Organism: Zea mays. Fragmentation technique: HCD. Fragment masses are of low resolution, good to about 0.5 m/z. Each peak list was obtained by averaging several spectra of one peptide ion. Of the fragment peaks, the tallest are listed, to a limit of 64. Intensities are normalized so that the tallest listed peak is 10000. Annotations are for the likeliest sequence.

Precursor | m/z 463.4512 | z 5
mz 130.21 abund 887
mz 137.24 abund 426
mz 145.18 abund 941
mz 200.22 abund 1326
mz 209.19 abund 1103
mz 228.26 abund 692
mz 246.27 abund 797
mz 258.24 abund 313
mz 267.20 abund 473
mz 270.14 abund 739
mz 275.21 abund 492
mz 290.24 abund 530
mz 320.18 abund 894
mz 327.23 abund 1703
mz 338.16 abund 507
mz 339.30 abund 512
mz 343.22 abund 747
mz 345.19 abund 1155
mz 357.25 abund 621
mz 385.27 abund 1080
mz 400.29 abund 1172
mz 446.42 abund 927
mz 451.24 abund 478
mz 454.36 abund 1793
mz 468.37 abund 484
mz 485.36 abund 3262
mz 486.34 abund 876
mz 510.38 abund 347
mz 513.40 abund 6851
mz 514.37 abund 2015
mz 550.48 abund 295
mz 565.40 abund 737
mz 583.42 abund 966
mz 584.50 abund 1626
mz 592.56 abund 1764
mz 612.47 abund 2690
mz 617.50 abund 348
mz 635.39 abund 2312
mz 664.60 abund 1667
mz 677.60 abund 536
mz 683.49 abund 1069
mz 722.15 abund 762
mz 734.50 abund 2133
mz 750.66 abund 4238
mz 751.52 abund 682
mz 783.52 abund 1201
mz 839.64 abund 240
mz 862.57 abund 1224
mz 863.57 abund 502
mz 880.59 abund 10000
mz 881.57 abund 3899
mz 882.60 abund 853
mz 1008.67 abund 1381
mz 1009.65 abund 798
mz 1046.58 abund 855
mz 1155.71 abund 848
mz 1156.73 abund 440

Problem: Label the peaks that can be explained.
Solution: y2 = 246.27, y4 = 454.36, y5 = 583.42, y7 = 783.52, y8 = 880.59, y9 = 1008.67, y10 = 1155.71, y12 2+ = 664.60, y13 2+ = 722.15, y14 2+ = 750.66, b3 = 343.22, b4 = 400.29, b5 = 513.40, b6 = 612.47, b7 = 683.49, y1-NH3 = 130.21, y5-H2O = 565.40, y8-H2O = 862.57, a2 = 200.22, a5 = 485.36, a6 = 584.50, b5 iso1 = 514.37, y8 iso1 = 881.57, y9 iso1 = 1009.65, y10 iso1 = 1156.73

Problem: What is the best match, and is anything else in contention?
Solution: KVDGLVAMGDTAFKPSLEHAVK
How sure: 0.99
Not ruled out: none in contention

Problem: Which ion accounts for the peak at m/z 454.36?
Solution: m/z 454.36 represents y4, namely the last 4 residues (HAVK), charge 1+.

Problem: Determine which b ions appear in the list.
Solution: b3, b4, b5, b6 and b7.

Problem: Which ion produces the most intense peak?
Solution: What appears at m/z 880.59 is y8, namely the last 8 residues (PSLEHAVK), charge 1+.